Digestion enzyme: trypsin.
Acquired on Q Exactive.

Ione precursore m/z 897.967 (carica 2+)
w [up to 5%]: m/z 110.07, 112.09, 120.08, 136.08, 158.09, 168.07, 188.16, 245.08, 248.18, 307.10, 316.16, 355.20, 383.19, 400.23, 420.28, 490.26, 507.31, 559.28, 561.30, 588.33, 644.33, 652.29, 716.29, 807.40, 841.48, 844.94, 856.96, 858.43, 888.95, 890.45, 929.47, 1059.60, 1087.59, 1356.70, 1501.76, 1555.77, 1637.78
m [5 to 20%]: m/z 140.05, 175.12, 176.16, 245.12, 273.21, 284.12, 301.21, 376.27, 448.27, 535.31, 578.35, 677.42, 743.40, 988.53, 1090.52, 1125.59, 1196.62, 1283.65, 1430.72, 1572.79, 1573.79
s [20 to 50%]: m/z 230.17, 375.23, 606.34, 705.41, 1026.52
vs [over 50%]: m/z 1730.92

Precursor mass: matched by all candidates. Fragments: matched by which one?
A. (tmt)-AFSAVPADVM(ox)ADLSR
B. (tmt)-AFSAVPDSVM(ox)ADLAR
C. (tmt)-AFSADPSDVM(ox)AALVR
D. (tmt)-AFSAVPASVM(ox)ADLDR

A: (tmt)-AFSAVPADVM(ox)ADLSR. The matched b and y ions number 13 for A, 7 for B, 5 for C and 8 for D.

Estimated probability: 0.99
Peak assignments:
705.41 → b5
606.34 → b4
1026.52 → y10-CH4SO
230.17 → cleaved tag
375.23 → y3
301.21 → b1
743.40 → y7-CH4SO
535.31 → b3
175.12 → y1
988.53 → b8
448.27 → b2
273.21 → a1
677.42 → a5
1430.72 → y14-CH4SO
1283.65 → y13-CH4SO
578.35 → a4
284.12 → int(PAD)
245.12 → y2-NH3
1125.59 → y11-CH4SO
1196.62 → y12-CH4SO
1090.52 → y10
420.28 → a2
1356.70 → b12-CH4SO
588.33 → b4-H2O
507.31 → a3
807.40 → y7
1059.60 → a9
120.08 → F immonium
1087.59 → b9
383.19 → int(VPAD)
112.09 → R-NH3 immonium
158.09 → y1-NH3
355.20 → int(SAVP)
858.43 → y8-CH4SO
561.30 → y5
888.95 → p-H2O 2+
644.33 → y6-CH4SO
490.26 → y4
929.47 → y9-CH4SO